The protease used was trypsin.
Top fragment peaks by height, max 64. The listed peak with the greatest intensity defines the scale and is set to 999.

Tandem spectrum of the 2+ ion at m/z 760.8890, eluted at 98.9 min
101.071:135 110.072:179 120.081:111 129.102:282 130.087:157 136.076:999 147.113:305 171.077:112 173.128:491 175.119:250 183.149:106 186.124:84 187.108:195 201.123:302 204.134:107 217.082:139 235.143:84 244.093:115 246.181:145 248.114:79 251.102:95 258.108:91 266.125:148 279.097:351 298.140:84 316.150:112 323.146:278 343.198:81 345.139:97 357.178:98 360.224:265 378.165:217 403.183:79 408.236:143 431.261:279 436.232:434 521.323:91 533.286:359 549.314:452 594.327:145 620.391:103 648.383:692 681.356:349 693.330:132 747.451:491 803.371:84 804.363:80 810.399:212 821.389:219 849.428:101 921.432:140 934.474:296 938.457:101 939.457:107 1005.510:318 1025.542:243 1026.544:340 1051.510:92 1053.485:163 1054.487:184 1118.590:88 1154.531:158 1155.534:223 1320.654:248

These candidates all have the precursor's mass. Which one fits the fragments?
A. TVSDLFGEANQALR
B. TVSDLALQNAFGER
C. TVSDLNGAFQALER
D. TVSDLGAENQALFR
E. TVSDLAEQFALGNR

It's B: TVSDLALQNAFGER. b and y ions that find a matching peak: 6 for A, 9 for B, 6 for C, 6 for D and 7 for E.

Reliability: fairly high
Fragment matches: 175.119 [y1]; 693.330 [y6]; 821.389 [y7]; 934.474 [y8]; 1005.510 [y9]; 1118.590 [y10]; 1320.654 [y12]; 201.123 [b2]; 403.183 [b4]; 804.363 [y7-NH3]; 173.128 [a2]; 298.140 [int(SDL-H2O)]; 316.150 [int(SDL)]; 101.071 [Q immonium]; 120.081 [F immonium]
Probably mixed in: GAHGIIVVYDVTDQESYANVK/3 at m/z 760.05, with 147.113 [y1]; 246.181 [y2]; 266.125 [b3]; 323.146 [b4]; 360.224 [y3]; 431.261 [y4]; 436.232 [b5]; 549.314 [b6]; 594.327 [y5]; 648.383 [b7]; 681.356 [y6]; 747.451 [b8]; 810.399 [y7]; 938.457 [y8]; 1025.542 [b10]; 1053.485 [y9]; 1154.531 [y10]